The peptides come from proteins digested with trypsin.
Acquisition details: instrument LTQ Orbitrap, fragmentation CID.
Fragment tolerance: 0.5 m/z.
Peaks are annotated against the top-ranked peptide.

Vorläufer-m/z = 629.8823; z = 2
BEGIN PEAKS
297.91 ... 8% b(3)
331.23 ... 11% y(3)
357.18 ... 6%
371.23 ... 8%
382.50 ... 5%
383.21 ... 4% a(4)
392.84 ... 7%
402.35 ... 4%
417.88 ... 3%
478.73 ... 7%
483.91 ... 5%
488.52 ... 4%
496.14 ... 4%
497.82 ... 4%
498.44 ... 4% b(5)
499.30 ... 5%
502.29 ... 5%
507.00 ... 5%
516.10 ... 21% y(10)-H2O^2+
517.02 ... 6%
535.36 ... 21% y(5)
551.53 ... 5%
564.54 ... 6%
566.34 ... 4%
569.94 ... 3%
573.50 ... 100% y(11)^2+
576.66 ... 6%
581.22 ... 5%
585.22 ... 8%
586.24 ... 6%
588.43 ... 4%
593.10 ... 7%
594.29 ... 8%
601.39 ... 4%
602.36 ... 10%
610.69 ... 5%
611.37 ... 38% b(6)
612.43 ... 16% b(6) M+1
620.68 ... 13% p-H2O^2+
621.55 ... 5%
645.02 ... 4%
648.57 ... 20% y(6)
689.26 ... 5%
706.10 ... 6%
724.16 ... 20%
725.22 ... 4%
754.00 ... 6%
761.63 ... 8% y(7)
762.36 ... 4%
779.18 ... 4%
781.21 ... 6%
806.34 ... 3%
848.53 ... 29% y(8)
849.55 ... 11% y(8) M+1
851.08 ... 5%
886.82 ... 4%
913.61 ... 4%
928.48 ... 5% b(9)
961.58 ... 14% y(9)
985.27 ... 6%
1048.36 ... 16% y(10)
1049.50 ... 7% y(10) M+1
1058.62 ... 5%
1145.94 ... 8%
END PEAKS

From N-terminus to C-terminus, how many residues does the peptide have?
The peptide has 12 residues.

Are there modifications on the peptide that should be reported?
No modifications to list.

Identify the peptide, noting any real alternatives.
* IPSLSLLGFGVR: 0.99

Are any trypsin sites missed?
There are none.

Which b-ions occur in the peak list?
b3, b5, b6 and b9.